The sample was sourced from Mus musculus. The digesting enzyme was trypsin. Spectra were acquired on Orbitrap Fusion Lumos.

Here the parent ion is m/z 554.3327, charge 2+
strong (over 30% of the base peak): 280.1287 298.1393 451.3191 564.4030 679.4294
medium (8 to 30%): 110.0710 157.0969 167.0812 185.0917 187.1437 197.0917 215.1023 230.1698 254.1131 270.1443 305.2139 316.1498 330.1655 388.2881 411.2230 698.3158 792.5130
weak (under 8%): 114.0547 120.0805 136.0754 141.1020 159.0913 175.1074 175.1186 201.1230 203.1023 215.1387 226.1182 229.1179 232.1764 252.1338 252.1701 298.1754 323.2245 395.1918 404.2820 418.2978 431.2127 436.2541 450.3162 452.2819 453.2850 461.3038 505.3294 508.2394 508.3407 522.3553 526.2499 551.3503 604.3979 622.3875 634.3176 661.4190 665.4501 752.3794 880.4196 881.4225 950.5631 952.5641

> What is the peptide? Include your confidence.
{"[+42.0106]-ATTLDLK[+304.2071]": "99%"}

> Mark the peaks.
114.0547: b1 | 175.1074: int(TT-CO) | 185.0917: int(TT-H2O) | 187.1437: int(TL-CO) | 197.0917: b2-H2O | 201.1230: int(LD-CO) | 203.1023: int(TT) | 215.1023: b2 | 215.1387: int(TL) | 229.1179: int(LD) | 298.1393: b3-H2O | 305.2139: tag ion | 316.1498: b3 | 330.1655: int(TLD) | 411.2230: b4-H2O | 431.2127: int(TTLD) | 451.3191: y1 | 526.2499: b5-H2O | 564.4030: y2 | 661.4190: y3-H2O | 679.4294: y3 | 792.5130: y4

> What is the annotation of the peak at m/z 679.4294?
m/z 679.4294: y3, the last 3 residues (DLK), charge 1+.

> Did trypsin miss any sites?
No.

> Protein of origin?
Coiled-coil domain-containing protein 9 (Ccdc9, Q8VC31), residues 2 to 8.